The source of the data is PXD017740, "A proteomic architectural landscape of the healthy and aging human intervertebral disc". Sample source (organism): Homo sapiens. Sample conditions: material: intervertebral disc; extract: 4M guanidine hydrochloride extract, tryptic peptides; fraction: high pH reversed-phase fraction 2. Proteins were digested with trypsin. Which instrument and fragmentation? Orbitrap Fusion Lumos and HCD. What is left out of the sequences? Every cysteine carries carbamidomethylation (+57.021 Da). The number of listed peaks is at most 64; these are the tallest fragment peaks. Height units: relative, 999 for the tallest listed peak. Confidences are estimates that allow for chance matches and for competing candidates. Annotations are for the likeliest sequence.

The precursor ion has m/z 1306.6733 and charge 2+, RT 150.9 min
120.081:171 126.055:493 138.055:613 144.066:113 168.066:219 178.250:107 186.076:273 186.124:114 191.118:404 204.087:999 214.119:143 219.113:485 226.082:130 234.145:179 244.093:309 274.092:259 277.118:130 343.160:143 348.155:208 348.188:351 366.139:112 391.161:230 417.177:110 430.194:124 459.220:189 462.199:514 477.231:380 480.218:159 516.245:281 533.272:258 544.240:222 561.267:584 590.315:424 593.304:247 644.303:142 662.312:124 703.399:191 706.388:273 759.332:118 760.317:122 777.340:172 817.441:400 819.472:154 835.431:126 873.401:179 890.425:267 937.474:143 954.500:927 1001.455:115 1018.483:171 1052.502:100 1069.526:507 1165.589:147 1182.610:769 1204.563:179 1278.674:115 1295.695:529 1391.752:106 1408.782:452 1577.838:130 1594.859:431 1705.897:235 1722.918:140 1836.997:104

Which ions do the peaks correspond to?
- y2, 234.145
- y3, 348.188
- y4, 477.231
- y5, 590.315
- y6, 703.399
- y7, 817.441
- y8, 954.500
- y9, 1069.526
- y10, 1182.610
- y11, 1295.695
- y12, 1408.782
- y13, 1594.859
- y14, 1722.918
- b2, 219.113
- b3, 348.155
- b4, 462.199
- b5, 561.267
- b6, 662.312
- b7, 777.340
- b8, 890.425
- b9, 1018.483
- b10, 1204.563
- y4-H2O, 459.220
- y8-NH3, 937.474
- y9-NH3, 1052.502
- y10-NH3, 1165.589
- y11-NH3, 1278.674
- y12-NH3, 1391.752
- y13-NH3, 1577.838
- y14-NH3, 1705.897
- b5-NH3, 544.240
- b6-H2O, 644.303
- b7-H2O, 759.332
- b7-NH3, 760.317
- b8-NH3, 873.401
- b9-NH3, 1001.455
- a2, 191.118
- a5, 533.272
- internal NV-CO, 186.124
- internal NV, 214.119
- internal EN-H2O, 226.082
- internal EN, 244.093
- internal FE, 277.118
- internal ENV, 343.160
- internal FEN, 391.161
- internal NVTD, 430.194
- internal LDHN, 480.218
- Imm-F, 120.081

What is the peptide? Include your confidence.
1. AFENVTDLQWLILDHNLLENSK (prob. 99%)

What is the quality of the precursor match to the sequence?
Error +1.5 ppm vs. calculated m/z 1306.6714.